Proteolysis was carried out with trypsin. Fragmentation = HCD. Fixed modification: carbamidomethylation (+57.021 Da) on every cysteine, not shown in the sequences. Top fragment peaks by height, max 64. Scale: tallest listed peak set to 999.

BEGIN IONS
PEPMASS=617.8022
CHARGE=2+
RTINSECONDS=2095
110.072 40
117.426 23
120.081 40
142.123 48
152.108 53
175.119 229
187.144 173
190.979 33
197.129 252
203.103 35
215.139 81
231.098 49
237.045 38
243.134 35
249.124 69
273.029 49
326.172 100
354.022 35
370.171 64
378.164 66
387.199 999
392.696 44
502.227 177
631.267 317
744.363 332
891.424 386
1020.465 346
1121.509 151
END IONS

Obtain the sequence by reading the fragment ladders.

Neutral mass 1233.590 Da (precursor m/z 617.8022, 2+).

y series, read from the C-terminus, beginning at water plus a proton (19.018):
y1 175.119: +156.101 = R
y3 387.199: +212.080 = a gap, perhaps D + P
y4 502.227: +115.028 = D
y5 631.267: +129.040 = maybe E
y7 891.424: +260.157 = a gap, perhaps F + L/I
y8 1020.465: +129.041 = E
y9 1121.509: +101.044 = T
Subtracting the last y ion from MH+: 113.09 = L/I

Putting the steps together: LTE[260.157 Da][129.040 Da]D[212.080 Da]R. This is not a full sequence. Read L as L or I.

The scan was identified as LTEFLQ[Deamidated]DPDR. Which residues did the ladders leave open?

Gap 260.157 -> FL (260.152)
Gap 129.040 -> Q[Deamidated] (129.043)
Gap 212.080 -> PD (212.080)
Total: 1233.588 Da calculated, 1233.590 Da from the precursor.

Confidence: very strong, 99%
Annotation:
m/z 120.081: immonium F
m/z 175.119: y1
m/z 187.144: a2
m/z 197.129: b2-H2O
m/z 203.103: internal-TE-CO
m/z 215.139: b2
m/z 231.098: internal-TE
m/z 243.134: internal-LQ[Deamidated]
m/z 326.172: b3-H2O
m/z 370.171: y3-NH3
m/z 378.164: internal-TEF
m/z 387.199: y3
m/z 502.227: y4
m/z 631.267: y5
m/z 891.424: y7
m/z 1020.465: y8
m/z 1121.509: y9